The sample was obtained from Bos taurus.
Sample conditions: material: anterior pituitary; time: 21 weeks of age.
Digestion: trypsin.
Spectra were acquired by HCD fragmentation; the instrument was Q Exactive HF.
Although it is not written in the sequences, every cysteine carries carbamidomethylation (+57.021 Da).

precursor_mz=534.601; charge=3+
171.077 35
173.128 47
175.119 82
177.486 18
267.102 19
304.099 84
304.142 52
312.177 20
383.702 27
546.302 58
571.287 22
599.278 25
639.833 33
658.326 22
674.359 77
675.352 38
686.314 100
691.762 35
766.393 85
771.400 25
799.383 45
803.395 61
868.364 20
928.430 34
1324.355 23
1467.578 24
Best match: RPSEESLEQENKR 99%
Elemental formula: C64H108N22O26
Theoretical neutral mass: 1600.7805 Da
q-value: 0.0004
Species: Bos taurus
Observed mass: 1600.781 Da
Residues the ladder does not order: R1-E5, E10-K12
Assigned peaks:
- 686.314: b6
- 175.119: y1
- 674.359: y5
- 803.395: y6
- 546.302: y4
- 799.383: b7
- 928.430: b8
- 771.400: a7
- 599.278: b5
- 571.287: a5